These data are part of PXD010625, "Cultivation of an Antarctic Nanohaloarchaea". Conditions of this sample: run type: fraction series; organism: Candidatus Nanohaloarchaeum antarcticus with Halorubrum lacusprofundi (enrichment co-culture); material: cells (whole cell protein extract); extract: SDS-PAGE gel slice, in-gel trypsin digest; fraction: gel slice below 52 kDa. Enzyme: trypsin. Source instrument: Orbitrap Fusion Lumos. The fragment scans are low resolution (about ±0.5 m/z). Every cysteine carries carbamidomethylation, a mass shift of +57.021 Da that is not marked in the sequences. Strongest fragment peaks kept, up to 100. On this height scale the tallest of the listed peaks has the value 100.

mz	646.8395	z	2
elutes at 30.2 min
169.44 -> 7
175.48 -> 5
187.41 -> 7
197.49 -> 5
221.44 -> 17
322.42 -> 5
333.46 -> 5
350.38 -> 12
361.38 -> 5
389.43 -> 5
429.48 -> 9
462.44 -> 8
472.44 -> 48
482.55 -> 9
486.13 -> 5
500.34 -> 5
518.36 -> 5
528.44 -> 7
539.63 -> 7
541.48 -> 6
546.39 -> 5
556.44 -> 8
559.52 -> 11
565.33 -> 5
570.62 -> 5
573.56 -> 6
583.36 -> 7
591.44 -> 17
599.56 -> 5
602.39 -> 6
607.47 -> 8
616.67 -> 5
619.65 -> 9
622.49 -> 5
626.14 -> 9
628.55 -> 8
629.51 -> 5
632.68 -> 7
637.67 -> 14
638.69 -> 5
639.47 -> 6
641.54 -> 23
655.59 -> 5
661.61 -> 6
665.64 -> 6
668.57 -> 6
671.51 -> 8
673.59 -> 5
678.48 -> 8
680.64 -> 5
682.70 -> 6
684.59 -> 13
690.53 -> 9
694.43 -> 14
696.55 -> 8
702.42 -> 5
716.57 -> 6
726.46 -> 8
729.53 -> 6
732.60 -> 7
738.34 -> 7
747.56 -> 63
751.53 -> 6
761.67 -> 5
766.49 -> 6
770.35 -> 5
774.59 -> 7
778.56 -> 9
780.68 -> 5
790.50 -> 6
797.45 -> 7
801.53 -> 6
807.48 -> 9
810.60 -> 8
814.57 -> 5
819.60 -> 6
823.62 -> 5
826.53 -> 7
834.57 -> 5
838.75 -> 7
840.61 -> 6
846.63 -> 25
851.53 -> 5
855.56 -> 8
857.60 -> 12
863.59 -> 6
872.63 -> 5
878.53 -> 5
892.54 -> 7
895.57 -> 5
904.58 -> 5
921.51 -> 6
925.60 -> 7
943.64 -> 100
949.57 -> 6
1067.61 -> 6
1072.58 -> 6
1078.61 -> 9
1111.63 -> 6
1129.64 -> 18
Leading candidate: YGEPVGVETLTK
Confidence: 0.99
Calculated mass: 1291.6660 Da
Precursor mass error: -1.2 ppm
Matched intensity: 37%
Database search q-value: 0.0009
Measured neutral mass: 1291.664 Da
Stretches of unproven order: G2-E3, L10-K12
Matched peaks: b3 at 350.38, y3 at 361.38, y4 at 462.44, y9++ at 472.44, a5 at 518.36, b5 at 546.39, y11-H2O++ at 556.44, y5 at 591.44, y6 at 690.53, b7 at 702.42, y7-H2O at 729.53, y7 at 747.56, y8 at 846.63, a9 at 904.58, y9 at 943.64, y11 at 1129.64